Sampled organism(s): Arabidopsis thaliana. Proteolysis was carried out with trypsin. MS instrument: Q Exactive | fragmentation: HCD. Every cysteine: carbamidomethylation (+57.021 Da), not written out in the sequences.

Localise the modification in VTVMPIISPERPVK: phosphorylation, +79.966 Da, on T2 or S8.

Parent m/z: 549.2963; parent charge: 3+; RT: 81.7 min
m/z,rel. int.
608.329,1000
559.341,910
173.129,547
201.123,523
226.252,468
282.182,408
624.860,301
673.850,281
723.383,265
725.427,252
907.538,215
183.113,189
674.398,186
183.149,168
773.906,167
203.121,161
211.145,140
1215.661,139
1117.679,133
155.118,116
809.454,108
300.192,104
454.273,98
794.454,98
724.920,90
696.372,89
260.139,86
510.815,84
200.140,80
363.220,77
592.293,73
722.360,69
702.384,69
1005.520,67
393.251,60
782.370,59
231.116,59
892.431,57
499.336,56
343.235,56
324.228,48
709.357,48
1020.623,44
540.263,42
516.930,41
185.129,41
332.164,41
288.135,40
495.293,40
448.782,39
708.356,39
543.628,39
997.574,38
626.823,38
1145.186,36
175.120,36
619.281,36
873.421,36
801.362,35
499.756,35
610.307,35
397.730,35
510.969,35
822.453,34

When tested against b2 at 201.123, y10^2 at 608.329 and y11^2 at 673.850, the placement at S8 holds and the placement at T2 does not. The residue carrying it is S8: VTVMPIIS(+79.97)PERPVK.

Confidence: 99%
Interpreted peaks:
a2 173.129
b2-18 183.113
int(PI-28) 183.149
b2 201.123
int(VM-28) 203.121
int(PI) 211.145
int(VM) 231.116
b3-18 282.182
b3 300.192
int(PII) 324.228
int(TVM) 332.164
y3 343.235
y6^2 363.220
y7-98^2 397.730
y8-98^2 454.273
y4 499.336
y9-98^2 510.815
y10-98^2 559.341
y10^2 608.329
y11-98^2 624.860
y11^2 673.850
y12-98^2 674.398
y12^2 723.383
y13-98^2 724.920
y6 725.427
y13^2 773.906
y7-98 794.454
y7 892.431
y8-98 907.538
y8 1005.520
y9-98 1020.623
y10-98 1117.679
y10 1215.661